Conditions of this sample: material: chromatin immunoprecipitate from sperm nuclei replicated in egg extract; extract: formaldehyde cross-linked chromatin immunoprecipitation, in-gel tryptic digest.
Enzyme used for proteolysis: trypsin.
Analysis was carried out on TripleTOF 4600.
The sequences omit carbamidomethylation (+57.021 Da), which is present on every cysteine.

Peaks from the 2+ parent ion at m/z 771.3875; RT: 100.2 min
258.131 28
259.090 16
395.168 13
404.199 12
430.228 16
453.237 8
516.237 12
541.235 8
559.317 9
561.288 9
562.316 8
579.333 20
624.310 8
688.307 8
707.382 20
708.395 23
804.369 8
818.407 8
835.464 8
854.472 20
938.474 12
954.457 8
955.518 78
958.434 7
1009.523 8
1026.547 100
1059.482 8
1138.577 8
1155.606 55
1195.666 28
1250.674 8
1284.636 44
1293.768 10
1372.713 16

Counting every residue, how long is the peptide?
It contains 13 residues.

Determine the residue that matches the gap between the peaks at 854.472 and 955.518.
The spacing of 101.046 matches threonine (T), whose residue mass is 101.048.

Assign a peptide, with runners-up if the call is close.
SGLEEATFQQIYR [0.99]

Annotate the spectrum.
404.199 int FQQ, 516.237 b_5, 562.316 y_4-NH3, 579.333 y_4, 707.382 y_5, 854.472 y_6, 938.474 y_7-NH3, 955.518 y_7, 1009.523 y_8-NH3, 1026.547 y_8, 1138.577 y_9-NH3, 1155.606 y_9, 1284.636 y_10

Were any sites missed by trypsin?
No missed cleavages.